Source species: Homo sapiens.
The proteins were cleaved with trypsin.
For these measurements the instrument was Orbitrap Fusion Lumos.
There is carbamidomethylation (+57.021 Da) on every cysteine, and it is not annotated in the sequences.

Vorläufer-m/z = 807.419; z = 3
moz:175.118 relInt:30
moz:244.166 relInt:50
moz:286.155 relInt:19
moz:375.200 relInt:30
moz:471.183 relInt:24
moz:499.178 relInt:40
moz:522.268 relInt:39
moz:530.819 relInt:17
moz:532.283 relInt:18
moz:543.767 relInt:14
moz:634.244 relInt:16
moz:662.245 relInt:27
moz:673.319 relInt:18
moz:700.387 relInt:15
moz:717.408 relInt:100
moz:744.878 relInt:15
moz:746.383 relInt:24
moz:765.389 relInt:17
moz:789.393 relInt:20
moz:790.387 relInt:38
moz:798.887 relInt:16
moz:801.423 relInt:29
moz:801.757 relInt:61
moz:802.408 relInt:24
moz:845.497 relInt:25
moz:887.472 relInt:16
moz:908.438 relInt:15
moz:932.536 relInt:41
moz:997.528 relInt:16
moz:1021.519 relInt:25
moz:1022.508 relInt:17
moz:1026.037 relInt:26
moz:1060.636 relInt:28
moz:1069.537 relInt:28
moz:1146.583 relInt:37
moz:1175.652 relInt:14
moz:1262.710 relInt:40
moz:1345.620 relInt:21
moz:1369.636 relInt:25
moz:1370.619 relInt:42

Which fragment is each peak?
175.118 = y1 +R; 717.408 = y6; 845.497 = y7 +K; 932.536 = y8 +S; 1060.636 = y9 +K; 530.819 = y9++; 1175.652 = y10 +D; 1262.710 = y11 +S; 700.387 = y12++ +H; 887.472 = y15++ +FNL; 997.528 = y17++ +YG; 1026.037 = y18++ +G; 1069.537 = y19++ +S; 1146.583 = y21++ +GP; 908.438 = b9; 1021.519 = b10 +L; 744.878 = b14++; 801.423 = parent-H2O+++; 801.757 = parent-NH3+++

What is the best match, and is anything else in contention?
KGPSGYGFNLHSDKSKPGQFIR
Match confidence: 0.99

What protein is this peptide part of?
Na(+)/H(+) exchange regulatory cofactor NHE-RF1 (NHERF1, O14745), residues 159 to 180.